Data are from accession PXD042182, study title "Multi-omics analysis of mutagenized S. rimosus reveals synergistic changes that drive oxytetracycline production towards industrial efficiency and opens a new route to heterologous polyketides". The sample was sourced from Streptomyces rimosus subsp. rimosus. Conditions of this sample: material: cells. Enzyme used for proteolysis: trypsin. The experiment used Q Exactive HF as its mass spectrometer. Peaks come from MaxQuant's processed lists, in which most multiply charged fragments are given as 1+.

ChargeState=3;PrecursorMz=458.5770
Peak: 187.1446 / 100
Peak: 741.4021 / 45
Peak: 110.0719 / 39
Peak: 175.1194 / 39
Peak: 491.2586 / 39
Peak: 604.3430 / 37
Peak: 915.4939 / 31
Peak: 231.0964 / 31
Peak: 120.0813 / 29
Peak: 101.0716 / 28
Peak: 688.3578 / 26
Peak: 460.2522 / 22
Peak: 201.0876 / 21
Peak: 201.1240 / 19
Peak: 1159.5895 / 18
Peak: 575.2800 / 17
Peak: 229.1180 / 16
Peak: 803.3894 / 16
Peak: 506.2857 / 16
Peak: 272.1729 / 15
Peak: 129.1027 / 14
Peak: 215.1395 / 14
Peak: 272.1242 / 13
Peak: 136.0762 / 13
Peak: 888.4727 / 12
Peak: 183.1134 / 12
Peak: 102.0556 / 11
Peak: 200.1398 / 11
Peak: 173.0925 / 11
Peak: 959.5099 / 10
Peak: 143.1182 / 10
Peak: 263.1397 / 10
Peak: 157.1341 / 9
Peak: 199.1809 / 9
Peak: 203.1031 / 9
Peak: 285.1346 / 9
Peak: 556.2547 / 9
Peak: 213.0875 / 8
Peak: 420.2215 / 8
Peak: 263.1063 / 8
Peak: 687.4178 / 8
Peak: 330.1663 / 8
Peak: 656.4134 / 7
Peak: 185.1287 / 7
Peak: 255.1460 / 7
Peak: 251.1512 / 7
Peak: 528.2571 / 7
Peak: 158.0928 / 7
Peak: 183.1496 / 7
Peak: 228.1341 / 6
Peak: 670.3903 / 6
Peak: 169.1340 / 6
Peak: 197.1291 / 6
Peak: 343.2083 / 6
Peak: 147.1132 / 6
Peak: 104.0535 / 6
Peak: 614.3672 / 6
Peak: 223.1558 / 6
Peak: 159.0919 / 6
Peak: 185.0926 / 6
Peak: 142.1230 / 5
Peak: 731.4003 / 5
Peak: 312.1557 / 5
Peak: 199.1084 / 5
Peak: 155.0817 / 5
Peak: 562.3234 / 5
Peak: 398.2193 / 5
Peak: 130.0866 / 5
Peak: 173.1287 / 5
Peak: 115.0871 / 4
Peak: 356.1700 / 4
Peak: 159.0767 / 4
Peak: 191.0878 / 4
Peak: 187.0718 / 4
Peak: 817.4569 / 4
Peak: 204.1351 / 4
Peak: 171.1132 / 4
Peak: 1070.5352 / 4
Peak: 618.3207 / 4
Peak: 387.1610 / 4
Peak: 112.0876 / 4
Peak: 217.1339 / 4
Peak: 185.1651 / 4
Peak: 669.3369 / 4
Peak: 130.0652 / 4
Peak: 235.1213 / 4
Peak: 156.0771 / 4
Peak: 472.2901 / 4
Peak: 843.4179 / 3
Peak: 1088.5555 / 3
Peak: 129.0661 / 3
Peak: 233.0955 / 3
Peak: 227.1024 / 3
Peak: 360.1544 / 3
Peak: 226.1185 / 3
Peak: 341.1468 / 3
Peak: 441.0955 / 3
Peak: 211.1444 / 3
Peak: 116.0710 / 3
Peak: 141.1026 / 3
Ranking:
1. TIAEAFHIASTGR (firm)
Molecular formula: C60H96N18O19
Calculated monoisotopic mass: 1372.7099 Da
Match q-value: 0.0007
Taxon: Streptomyces rimosus
Precursor neutral mass: 1372.709 Da
Fragment assignments:
102.06	imm E
110.07	imm H
112.09	imm R-NH3
120.08	imm F
158.09	y1-NH3+
175.12	y1+
187.14	a2+
197.13	b2-H2O+
215.14	b2+
272.12	internal-AEA
356.17	internal-AFH
398.22	internal-FHI
420.22	y4+
491.26	y5+
604.34	y6+
741.40	y7+
888.47	y8+
959.51	y9+
1070.54	y10-H2O+
1088.56	y10+
1159.59	y11+